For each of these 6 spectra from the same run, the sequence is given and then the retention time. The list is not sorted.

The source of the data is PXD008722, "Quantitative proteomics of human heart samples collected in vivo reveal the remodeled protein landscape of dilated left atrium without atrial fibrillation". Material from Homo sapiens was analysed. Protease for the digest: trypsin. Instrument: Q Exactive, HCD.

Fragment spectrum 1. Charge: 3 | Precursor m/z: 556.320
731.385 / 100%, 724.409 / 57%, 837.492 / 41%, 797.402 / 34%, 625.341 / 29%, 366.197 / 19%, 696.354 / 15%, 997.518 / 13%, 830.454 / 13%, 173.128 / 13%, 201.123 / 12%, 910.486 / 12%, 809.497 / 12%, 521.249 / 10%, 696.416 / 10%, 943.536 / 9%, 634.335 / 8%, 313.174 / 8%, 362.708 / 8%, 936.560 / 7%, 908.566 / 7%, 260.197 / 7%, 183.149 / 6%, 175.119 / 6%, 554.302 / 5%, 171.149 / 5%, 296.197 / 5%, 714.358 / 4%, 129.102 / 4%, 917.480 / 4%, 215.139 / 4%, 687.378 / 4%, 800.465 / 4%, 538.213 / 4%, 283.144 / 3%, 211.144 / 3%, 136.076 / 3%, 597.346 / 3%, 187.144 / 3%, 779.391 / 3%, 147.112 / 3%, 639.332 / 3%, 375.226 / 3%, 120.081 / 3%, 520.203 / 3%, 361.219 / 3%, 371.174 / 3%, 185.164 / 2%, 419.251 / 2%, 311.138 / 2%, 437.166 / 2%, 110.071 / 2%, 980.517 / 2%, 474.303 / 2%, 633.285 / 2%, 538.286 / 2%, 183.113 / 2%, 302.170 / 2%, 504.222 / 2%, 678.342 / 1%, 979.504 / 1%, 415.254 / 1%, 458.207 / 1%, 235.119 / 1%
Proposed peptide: ARPASAAVLVPLC[Carbamidomethyl]SVR - near certain
Fragment annotation: y6 at 731.385; b8 at 724.409; b9 at 837.492; b7 at 625.341; y6^2 at 366.197; y7 at 830.454; a9 at 809.497; y4 at 521.249; a8 at 696.416; y8 at 943.536; y5 at 634.335; b7^2 at 313.174; b8^2 at 362.708; b10 at 936.560; a10 at 908.566; internal PL-CO at 183.149; y1 at 175.119; b6 at 554.302; y6-NH3 at 714.358; internal PL at 211.144; a7 at 597.346; y3 at 361.219; internal PLC[Carbamidomethyl] at 371.174; b9^2 at 419.251; y4-NH3 at 504.222; internal PLC[Carbamidomethyl]S at 458.207
Further peaks fit a co-eluting peptide: LSITGTYDLK [z=2] - y1 at 147.112; b2 at 201.123; y2 at 260.197; y3 at 375.226; b4 at 415.254; y4 at 538.286; y5 at 639.332; y6 at 696.354; y7 at 797.402; y8 at 910.486; y9 at 997.518
Elution time: 37.7 minutes

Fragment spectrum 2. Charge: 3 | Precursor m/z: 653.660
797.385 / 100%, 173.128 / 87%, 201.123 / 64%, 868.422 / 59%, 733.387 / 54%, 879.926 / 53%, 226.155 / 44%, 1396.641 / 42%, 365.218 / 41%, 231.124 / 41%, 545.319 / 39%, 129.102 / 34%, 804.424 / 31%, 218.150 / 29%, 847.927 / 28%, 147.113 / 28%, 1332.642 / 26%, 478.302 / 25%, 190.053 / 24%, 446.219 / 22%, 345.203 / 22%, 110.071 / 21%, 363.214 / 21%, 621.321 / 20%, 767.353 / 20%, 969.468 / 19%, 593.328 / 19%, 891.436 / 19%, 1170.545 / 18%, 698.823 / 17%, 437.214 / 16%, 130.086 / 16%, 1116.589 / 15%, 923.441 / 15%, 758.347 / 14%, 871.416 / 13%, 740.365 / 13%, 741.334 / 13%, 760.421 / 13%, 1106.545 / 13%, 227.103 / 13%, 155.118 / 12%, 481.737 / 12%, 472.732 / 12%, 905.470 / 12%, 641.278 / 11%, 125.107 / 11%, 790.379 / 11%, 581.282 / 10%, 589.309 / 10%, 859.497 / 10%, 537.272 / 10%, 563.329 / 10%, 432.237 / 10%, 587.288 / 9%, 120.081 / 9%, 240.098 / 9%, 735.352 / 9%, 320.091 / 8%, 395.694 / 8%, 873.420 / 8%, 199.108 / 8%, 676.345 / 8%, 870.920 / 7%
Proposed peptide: LSPKHPESNTAGM[Oxidation]DIFAK - near certain
Fragment annotation: y7 at 797.385; a2 at 173.128; b2 at 201.123; y8 at 868.422; y7-CH4SO at 733.387; y16^2 at 879.926; internal PK at 226.155; y13 at 1396.641; y3 at 365.218; b5-H2O at 545.319; y1-H2O at 129.102; y8-CH4SO at 804.424; y2 at 218.150; y16-CH4SO^2 at 847.927; y1 at 147.113; y13-CH4SO at 1332.642; y4 at 478.302; H immonium at 110.071; internal PKH at 363.214; y14^2 at 767.353; y9 at 969.468; y5 at 593.328; y11 at 1170.545; y13^2 at 698.823; y1-NH3 at 130.086; y17^2 at 923.441; y14-H2O^2 at 758.347; b16^2 at 871.416; y6 at 740.365; b14^2 at 741.334; y11-CH4SO at 1106.545; internal PE at 227.103; y9-CH4SO at 905.470; internal PKHPE at 589.309; b10-H2O^2 at 537.272; b5 at 563.329; F immonium at 120.081; y14-CH4SO^2 at 735.352; internal GM[Oxidation]D at 320.091; internal PE-CO at 199.108; internal PKHPES at 676.345; y16-H2O^2 at 870.920
Elution time: 21.2 minutes

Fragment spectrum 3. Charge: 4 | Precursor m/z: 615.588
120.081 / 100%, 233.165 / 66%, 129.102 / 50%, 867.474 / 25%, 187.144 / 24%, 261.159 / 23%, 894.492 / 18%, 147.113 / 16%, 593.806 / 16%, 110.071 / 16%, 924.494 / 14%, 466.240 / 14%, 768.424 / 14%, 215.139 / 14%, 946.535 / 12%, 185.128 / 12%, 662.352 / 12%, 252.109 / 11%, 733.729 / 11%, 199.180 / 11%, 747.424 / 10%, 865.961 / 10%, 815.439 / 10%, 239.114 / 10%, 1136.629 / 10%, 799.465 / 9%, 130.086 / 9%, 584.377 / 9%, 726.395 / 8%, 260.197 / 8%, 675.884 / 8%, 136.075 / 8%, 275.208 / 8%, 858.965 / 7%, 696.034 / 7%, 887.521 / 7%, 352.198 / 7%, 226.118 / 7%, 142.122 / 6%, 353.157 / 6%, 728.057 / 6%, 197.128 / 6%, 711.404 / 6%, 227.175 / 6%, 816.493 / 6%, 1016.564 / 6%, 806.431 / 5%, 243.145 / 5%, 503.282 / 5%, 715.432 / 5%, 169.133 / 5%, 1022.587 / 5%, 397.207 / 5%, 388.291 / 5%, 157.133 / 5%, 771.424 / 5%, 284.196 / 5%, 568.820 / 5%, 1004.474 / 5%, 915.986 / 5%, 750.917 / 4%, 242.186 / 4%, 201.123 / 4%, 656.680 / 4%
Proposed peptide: FLITHNPTNATLNKFTEELKK - near certain
Fragment annotation: F immonium at 120.081; a2 at 233.165; y1-H2O at 129.102; y15^2 at 867.474; internal IT-CO at 187.144; b2 at 261.159; y7 at 894.492; y1 at 147.113; H immonium at 110.071; b8 at 924.494; internal ITHN at 466.240; y13^2 at 768.424; internal IT at 215.139; b12^2 at 662.352; internal HN at 252.109; y19^3 at 733.729; internal LI-CO at 199.180; y6 at 747.424; internal TH at 239.114; y9 at 1136.629; y1-NH3 at 130.086; b6 at 726.395; y11^2 at 675.884; y2 at 275.208; y15-NH3^2 at 858.965; y18^3 at 696.034; internal ITH at 352.198; internal THN at 353.157; internal IT-H2O at 197.128; y12^2 at 711.404; internal LI at 227.175; internal NK at 243.145; y8-NH3^2 at 503.282; y8 at 1022.587; y3 at 388.291; y20^3 at 771.424; y9^2 at 568.820; y16-NH3^2 at 915.986; internal LK at 242.186
Further peaks fit a co-eluting peptide: LAVFSQPIINK [z=2] - b2 at 185.128; b3 at 284.196; y5 at 584.377; y7 at 799.465; y8 at 946.535
Elution time: 41.4 minutes

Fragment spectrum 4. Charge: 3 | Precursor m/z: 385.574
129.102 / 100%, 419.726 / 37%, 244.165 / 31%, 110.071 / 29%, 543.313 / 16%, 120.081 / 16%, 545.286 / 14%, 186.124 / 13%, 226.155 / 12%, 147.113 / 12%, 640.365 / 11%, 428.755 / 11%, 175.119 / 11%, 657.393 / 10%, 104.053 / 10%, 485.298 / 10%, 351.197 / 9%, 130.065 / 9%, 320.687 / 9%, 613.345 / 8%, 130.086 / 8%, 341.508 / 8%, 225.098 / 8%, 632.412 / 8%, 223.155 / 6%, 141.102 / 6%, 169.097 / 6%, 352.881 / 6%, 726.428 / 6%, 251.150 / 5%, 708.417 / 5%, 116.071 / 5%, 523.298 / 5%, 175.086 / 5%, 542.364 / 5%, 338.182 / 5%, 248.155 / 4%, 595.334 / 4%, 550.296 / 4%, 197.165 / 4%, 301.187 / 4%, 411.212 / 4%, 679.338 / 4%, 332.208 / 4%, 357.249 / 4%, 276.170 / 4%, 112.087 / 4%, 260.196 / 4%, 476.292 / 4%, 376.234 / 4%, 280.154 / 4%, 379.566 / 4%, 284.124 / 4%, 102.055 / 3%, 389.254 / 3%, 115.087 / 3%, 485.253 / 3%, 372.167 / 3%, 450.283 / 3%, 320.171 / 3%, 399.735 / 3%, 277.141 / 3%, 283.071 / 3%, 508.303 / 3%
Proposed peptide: GKISHFKIPK - near certain
Fragment annotation: y1-H2O at 129.102; y2 at 244.165; H immonium at 110.071; F immonium at 120.081; b2 at 186.124; y2-H2O at 226.155; y1 at 147.113; y7^2 at 428.755; y8^2 at 485.298; y1-NH3 at 130.086; y5 at 632.412; b3-H2O^2 at 141.102; b2-NH3 at 169.097; b5 at 523.298; internal ISH at 338.182; y3 at 357.249; y8-H2O^2 at 476.292; precursor-H2O^3 at 379.566; internal FKI at 389.254; internal ISHF at 485.253; internal SHF at 372.167; internal ISH-H2O at 320.171; b7^2 at 399.735
Elution time: 14.0 minutes

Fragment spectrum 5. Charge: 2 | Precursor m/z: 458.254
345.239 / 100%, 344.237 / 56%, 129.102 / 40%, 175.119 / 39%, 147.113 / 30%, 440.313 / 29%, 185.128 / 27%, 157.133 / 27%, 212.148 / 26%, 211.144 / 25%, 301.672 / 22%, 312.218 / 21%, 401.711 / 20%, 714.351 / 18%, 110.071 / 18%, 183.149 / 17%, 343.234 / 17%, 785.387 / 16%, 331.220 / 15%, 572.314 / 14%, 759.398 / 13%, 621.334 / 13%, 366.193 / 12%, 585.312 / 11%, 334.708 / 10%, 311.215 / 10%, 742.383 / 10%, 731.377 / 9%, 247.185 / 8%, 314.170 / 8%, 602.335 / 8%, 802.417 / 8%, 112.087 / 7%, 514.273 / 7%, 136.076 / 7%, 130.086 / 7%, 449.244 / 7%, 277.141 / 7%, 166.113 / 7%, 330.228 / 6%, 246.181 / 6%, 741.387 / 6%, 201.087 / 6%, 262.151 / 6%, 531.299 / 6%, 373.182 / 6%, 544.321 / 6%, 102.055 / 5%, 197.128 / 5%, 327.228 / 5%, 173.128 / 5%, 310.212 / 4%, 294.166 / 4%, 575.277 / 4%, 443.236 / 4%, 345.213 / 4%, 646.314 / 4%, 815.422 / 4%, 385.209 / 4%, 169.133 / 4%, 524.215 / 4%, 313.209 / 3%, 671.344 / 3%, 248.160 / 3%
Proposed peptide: LAEAAERR - near certain
Fragment annotation: y1 at 175.119; b2 at 185.128; a2 at 157.133; y5^2 at 301.672; y7^2 at 401.711; y6-NH3 at 714.351; y7-NH3 at 785.387; y2 at 331.220; y6^2 at 366.193; y5-NH3 at 585.312; y6 at 731.377; b3 at 314.170; y5 at 602.335; y7 at 802.417; R-NH3 immonium at 112.087; y4-NH3 at 514.273; precursor-H2O^2 at 449.244; b7 at 741.387; y4 at 531.299; E immonium at 102.055; y3-NH3 at 443.236; b4 at 385.209; y2-H2O at 313.209
Elution time: 6.1 minutes

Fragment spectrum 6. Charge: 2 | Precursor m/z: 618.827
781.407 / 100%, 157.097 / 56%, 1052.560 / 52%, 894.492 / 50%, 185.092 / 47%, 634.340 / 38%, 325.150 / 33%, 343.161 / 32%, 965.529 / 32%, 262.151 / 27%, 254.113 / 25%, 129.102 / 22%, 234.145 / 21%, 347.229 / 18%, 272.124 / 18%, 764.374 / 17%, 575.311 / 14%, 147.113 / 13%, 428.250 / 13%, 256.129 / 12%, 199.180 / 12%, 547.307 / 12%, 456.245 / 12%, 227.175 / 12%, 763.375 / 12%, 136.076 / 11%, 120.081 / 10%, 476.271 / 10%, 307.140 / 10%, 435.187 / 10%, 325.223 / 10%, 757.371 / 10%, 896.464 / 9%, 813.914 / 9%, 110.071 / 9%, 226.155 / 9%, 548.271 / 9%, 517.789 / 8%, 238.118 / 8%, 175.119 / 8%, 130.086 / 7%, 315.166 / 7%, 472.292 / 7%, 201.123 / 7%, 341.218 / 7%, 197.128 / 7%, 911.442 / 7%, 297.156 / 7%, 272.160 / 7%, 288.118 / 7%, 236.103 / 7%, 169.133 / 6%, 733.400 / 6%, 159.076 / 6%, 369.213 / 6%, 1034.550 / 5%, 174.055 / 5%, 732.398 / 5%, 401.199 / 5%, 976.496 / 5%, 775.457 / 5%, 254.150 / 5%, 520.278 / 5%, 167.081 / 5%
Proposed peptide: SPSAIFSAELSK - near certain
Fragment annotation: y7 at 781.407; a2 at 157.097; y10 at 1052.560; y8 at 894.492; b2 at 185.092; y6 at 634.340; b4-H2O at 325.150; b4 at 343.161; y9 at 965.529; b3-H2O at 254.113; y1-H2O at 129.102; y2 at 234.145; y3 at 347.229; b3 at 272.124; y11^2 at 575.311; y1 at 147.113; a5 at 428.250; internal PSA at 256.129; y5 at 547.307; b5 at 456.245; F immonium at 120.081; y4 at 476.271; internal FSAE at 435.187; internal PSA-H2O at 238.118; y1-NH3 at 130.086; a4 at 315.166; internal LS at 201.123; internal SAI at 272.160; internal SAE at 288.118; internal SA at 159.076; internal PSAI at 369.213; y10-H2O at 1034.550; internal SAI-H2O at 254.150; b2-H2O at 167.081
Elution time: 38.4 minutes